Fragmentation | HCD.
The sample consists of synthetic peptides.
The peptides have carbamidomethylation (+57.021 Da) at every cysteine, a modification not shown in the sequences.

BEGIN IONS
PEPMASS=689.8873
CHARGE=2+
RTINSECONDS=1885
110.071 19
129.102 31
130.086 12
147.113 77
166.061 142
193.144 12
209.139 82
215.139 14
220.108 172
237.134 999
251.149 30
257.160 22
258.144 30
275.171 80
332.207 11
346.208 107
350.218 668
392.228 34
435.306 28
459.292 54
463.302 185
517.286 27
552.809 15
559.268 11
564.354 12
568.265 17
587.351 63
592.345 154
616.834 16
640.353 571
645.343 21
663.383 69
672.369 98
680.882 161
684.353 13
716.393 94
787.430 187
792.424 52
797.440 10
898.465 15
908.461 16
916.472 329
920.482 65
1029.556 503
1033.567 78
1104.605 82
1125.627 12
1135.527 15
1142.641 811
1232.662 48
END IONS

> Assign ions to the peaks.
imm H at 110.071, y_1-H2O+ at 129.102, y_1-NH3+ at 130.086, y_1+ at 147.113, a_2+ at 209.139, b_2+ at 237.134, internal HL at 251.149, y_2-H2O+ at 257.160, y_2-NH3+ at 258.144, y_2+ at 275.171, b_3-H2O+ at 332.207, y_3+ at 346.208, b_3+ at 350.218, a_4+ at 435.306, y_4+ at 459.292, b_4+ at 463.302, b_9++ at 517.286, b_10++ at 552.809, y_5+ at 587.351, b_5+ at 592.345, b_11++ at 616.834, y_11++ at 640.353, b_6+ at 663.383, precursor-H2O++ at 680.882, y_6+ at 716.393, y_7+ at 787.430, b_7+ at 792.424, y_8-H2O+ at 898.465, y_8+ at 916.472, b_8+ at 920.482, y_9+ at 1029.556, b_9+ at 1033.567, b_10+ at 1104.605, y_10+ at 1142.641, b_11+ at 1232.662

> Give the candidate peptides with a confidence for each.
- VHLLEAEQLAQK [99%]

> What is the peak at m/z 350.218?
Ion b_3+ is the peak at m/z 350.218: the first 3 residues (VHL), charge 1+.

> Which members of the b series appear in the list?
b2, b3, b4, b5, b6, b7, b8, b9, b10 and b11.

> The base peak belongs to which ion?
Identity of m/z 237.134: b_2+ - the first 2 residues (VH), charge 1+.